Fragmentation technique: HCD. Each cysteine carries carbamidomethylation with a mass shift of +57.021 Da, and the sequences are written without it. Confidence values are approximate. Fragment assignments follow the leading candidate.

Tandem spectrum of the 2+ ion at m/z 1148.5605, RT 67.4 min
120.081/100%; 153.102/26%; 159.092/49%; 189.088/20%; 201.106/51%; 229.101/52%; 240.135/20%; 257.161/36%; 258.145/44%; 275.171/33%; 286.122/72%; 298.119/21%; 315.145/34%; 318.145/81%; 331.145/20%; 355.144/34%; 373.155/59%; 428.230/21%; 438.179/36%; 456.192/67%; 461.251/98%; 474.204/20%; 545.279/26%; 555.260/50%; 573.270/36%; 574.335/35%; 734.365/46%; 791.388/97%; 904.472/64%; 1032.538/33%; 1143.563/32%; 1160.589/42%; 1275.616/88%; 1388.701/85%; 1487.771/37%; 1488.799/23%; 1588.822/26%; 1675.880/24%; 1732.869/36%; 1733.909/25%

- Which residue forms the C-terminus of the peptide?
  K, lysine.

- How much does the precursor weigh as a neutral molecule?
  Taking the proton mass 1.00728 off the m/z and then multiplying by 2 gives 2295.106 Da.

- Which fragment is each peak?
  275.171 y2 +QK | 461.251 y3 +W | 574.335 y4 +L | 734.365 y5 +C | 791.388 y6 +G | 904.472 y7 +L | 1032.538 y8 +Q | 1160.589 y9 +Q | 1275.616 y10 +D | 1388.701 y11 +L | 1487.771 y12 +V | 1588.822 y13 +T | 1732.869 y15 +GS | 189.088 b2 +ST | 257.161 y2-H2O | 258.145 y2-NH3 | 1143.563 y9-NH3 | 318.145 b3-H2O | 201.106 int. PM-CO | 229.101 int. PM | 286.122 int. PMG | 315.145 int. WQ | 331.145 int. LGC | 373.155 int. PMGS | 428.230 int. LWQ | 474.204 int. PMGST | 573.270 int. PMGSTV | 120.081 F immonium | 159.092 W immonium

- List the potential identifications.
  STFPMGSTVLDQQLGCLWQK
Assignment confidence: 0.99